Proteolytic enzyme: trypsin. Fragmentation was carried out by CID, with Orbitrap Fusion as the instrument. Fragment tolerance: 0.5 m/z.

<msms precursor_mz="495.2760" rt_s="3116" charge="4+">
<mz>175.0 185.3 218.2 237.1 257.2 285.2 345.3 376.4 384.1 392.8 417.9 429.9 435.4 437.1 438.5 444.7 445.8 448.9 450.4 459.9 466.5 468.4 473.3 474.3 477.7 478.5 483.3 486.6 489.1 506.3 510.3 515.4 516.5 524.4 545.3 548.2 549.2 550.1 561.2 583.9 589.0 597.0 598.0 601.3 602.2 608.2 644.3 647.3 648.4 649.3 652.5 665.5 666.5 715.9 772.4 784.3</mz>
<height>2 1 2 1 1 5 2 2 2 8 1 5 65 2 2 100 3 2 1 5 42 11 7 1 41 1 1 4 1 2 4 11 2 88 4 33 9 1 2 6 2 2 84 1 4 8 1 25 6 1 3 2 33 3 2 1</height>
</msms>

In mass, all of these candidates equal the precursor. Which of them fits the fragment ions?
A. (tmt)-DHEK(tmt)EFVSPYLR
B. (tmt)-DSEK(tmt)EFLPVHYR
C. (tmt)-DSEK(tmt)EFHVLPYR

C, that is, (tmt)-DSEK(tmt)EFHVLPYR. Matching b and y ions: 10 for A, 13 for B and 23 for C.

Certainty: 0.99
Peak assignments:
345.3,b1
392.8,y6^2
435.4,y3
444.7,b7^3
459.9,b4^2
466.5,y7^2
477.7,b8^3
515.4,b9^3 or b5-18^2
524.4,b5^2
548.2,y4
549.2,y4 13C
598.0,b6^2
647.3,y5
648.4,y5 13C
666.5,b7^2
715.9,b8^2
772.4,b9^2